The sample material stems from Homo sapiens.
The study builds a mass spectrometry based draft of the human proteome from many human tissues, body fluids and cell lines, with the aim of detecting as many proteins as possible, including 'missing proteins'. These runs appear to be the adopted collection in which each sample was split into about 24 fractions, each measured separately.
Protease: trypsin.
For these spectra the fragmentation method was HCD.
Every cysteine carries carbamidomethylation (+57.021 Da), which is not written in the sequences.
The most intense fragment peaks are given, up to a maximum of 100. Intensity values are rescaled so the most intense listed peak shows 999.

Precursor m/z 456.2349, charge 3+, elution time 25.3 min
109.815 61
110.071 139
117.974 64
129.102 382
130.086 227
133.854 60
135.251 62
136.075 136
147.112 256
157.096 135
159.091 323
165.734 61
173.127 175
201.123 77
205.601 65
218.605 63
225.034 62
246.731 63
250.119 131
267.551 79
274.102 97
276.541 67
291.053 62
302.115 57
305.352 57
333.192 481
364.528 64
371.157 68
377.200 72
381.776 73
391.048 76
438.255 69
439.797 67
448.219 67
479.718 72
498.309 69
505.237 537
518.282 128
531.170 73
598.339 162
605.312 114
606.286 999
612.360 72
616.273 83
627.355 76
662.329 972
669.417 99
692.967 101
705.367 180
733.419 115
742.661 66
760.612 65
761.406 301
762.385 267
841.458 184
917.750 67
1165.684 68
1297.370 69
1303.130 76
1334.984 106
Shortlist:
#1 IRM[+15.9949]TSGVTGDWK (prob. 90%)
PTMs: oxidation on M3 | Formula: C58H95N17O19S | Precursor mass error: +8.6 ppm | Cleavages seen: 8 of 11 | From protein: NADH-ubiquinone oxidoreductase 75 kDa subunit, mitochondrial (NDUFS1, P28331) | Residues: 500-511 | Measured neutral mass: 1365.683 Da | Residues the ladder does not order: I1-T4
Assignments:
- 129.102: y1-18
- 130.086: y1-17
- 147.112: y1
- 157.096: internal GV
- 159.091: W immonium
- 173.127: internal VT-28
- 201.123: internal VT
- 274.102: internal TGD
- 302.115: internal DW
- 333.192: y2
- 448.219: y3
- 505.237: y4
- 518.282: b4
- 605.312: b5
- 606.286: y5
- 662.329: b6
- 705.367: y6
- 761.406: b7
- 762.385: y7